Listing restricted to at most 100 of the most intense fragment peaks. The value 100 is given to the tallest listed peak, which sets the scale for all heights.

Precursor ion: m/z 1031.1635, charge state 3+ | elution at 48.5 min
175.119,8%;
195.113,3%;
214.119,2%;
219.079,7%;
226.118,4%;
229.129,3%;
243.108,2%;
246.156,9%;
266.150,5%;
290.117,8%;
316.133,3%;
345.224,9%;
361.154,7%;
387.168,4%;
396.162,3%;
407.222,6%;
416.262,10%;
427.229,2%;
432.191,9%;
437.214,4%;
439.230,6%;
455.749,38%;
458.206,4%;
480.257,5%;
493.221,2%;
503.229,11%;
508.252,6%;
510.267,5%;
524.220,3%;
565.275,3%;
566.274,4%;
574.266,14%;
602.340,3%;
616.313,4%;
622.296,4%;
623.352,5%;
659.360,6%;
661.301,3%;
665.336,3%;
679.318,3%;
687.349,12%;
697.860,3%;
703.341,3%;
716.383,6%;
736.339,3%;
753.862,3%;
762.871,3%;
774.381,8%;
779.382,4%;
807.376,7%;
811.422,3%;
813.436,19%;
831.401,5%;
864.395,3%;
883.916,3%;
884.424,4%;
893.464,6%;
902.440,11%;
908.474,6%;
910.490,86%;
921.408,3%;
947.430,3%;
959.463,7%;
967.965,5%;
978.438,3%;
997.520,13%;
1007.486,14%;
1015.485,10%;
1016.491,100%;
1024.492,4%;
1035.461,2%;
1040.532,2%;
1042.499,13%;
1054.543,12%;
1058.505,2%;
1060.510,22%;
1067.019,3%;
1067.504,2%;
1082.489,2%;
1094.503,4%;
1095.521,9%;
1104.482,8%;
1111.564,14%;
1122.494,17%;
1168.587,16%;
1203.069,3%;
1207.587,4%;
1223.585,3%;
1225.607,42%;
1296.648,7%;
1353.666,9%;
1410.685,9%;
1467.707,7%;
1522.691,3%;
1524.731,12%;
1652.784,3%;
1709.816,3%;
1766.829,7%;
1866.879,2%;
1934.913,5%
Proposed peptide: M[Oxidation]AAAAAALSGAGTPPAGGGAGGGGAGGGGSPPGGWAVAR (99%)
Mods: oxidation on M1
Formula: C129H203N43O44S
Calculated mass: 3090.4690 Da
Backbone bonds with an ion: 35 of 38
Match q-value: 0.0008
Precursor neutral mass: 3090.469 Da
Fragment matches:
- 175.12: y(1)
- 195.11: PP internal
- 214.12: AAA internal
- 219.08: b(2)
- 226.12: b(3)-CH4SO
- 229.13: y(2)-NH3
- 243.11: AGGG internal
- 246.16: y(2)
- 266.15: PPA internal
- 290.12: b(3)
- 345.22: y(3)
- 361.15: b(4)
- 407.22: y(8)^2
- 416.26: y(4)
- 432.19: b(5)
- 437.21: PPAGGG internal
- 439.23: b(6)-CH4SO
- 455.75: y(9)^2
- 503.23: b(6)
- 510.27: b(7)-CH4SO
- 566.27: PPGGWA internal
- 574.27: b(7)
- 602.34: y(5)
- 623.35: b(8)-CH4SO
- 659.36: y(6)
- 687.35: b(8)
- 716.38: y(7)
- 753.86: y(19)-H2O^2
- 762.87: y(19)^2
- 774.38: b(9)
- 813.44: y(8)
- 831.40: b(10)
- 883.92: y(23)^2
- 884.42: b(11)-H2O
- 893.46: y(9)-NH3
- 902.44: b(11)
- 910.49: y(9)
- 959.46: b(12)
- 967.97: y(25)^2
- 997.52: y(10)
- 1007.49: y(26)-H2O^2
- 1016.49: y(26)^2
- 1042.50: b(13)-H2O
- 1054.54: y(11)
- 1058.51: y(27)-NH3^2
- 1060.51: b(13)
- 1067.02: y(27)^2
- 1095.52: y(28)^2
- 1111.56: y(12)
- 1168.59: y(13)
- 1203.07: y(31)^2
- 1207.59: y(14)-H2O
- 1225.61: y(14)
- 1296.65: y(15)
- 1353.67: y(16)
- 1410.69: y(17)
- 1467.71: y(18)
- 1524.73: y(19)
- 1652.78: y(21)
- 1709.82: y(22)
- 1766.83: y(23)
- 1866.88: b(25)
- 1934.91: y(25)

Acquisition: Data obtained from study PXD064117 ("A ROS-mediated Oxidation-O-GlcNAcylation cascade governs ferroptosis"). The sample under study is from Homo sapiens. The sample: material: immunoprecipitated FOXK2 protein; extract: FOXK2 immunoprecipitation, S-Trap digest. Digestion was done with trypsin. For these measurements the instrument was Orbitrap Fusion Lumos and fragmentation was done by HCD.